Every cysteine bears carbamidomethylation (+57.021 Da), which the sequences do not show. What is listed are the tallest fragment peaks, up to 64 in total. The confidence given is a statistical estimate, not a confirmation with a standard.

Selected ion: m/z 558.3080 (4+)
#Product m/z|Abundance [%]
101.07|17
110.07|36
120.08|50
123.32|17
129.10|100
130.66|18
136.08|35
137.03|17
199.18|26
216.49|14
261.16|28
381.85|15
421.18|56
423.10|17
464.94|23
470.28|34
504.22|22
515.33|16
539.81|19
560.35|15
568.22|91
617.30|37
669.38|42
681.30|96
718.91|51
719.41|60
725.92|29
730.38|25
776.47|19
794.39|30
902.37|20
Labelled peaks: H immonium (110.07) | F immonium (120.08) | y1-H2O (129.10) | y2 (261.16) | y3 (421.18) | y4-CH4SO (504.22) | b9-NH3^2+ (539.81) | y4 (568.22) | y5-CH4SO (617.30) | b11^2+ (669.38) | y5 (681.30) | b12^2+ (718.91) | b12^2+ M+1 (719.41) | y6 (794.39)
Sequences that fit:
#1 KFLVHNVKELEVLLM[+15.9949]CNK [strong]
Modifications: oxidation on M15
Elemental formula: C100H168N26O27S2
Mass error: +0.7 ppm
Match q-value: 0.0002
Protein match: Large ribosomal subunit protein eL32 (RPL32, P62910)
Residues: 76-93
Protein's organism: Homo sapiens
Observed mass: 2229.203 Da
Order not shown by the fragments: K1-E11, N17-K18

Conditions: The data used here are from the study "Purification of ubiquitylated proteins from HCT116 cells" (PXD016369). The sample was taken from Homo sapiens. Experimental condition: strain: HCT116; material: cells; health: colon carcinoma; treatment: untreated; dose: 0 M; time: 0 min; extract: di-Gly peptide enrichment of TUBE-captured ubiquitylated proteins. Digestion was done with trypsin. MS/MS acquired on Q Exactive.